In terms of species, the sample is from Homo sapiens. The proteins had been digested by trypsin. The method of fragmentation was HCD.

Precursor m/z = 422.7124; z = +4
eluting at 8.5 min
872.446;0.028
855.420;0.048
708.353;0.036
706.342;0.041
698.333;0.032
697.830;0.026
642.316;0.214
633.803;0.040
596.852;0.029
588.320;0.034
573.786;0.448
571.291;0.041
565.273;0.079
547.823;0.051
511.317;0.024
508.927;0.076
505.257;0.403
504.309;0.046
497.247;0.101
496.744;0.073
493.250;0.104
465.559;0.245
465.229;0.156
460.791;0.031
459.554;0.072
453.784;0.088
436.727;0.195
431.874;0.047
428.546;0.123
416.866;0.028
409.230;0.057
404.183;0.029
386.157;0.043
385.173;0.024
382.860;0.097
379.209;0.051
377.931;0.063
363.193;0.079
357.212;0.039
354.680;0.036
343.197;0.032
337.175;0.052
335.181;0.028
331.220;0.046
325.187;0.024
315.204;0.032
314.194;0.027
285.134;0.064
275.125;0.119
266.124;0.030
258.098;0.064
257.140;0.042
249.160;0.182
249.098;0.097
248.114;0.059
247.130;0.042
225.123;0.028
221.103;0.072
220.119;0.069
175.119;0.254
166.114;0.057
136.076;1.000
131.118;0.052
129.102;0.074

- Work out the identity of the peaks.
  136.076,imm(Y)
166.114,y2++
175.119,y1
247.130,internal HH-CO
249.160,a2
257.140,internal HF-CO
266.124,internal QH
275.125,internal HH
285.134,internal HF
314.194,y2-NH3
331.220,y2
337.175,y7+++
354.680,y5-NH3++
363.193,y5++
379.209,internal LQH
382.860,y8+++
428.546,y9+++
436.727,y6++
496.744,y7-NH3++
505.257,y7++
508.927,y11+++
565.273,y8-NH3++
571.291,y4-NH3
573.786,y8++
588.320,y4
633.803,y9-NH3++
642.316,y9++
697.830,y10-NH3++
698.333,y10-NH3++ isotope
706.342,y10++
708.353,y5-NH3
855.420,y6-NH3
872.446,y6

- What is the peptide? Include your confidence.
  1. YLQHHHFHQERR - very strong

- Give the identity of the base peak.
  The peak at m/z 136.076 belongs to imm(Y), i.e. the immonium ion of tyrosine.

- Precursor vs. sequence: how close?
  That is an error of -2.1 ppm, since the calculated m/z is 422.7133.

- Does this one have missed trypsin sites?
  missed=1; after R11.

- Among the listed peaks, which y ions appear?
  y1, y2, y4, y5, y6, y7, y8, y9, y10 and y11.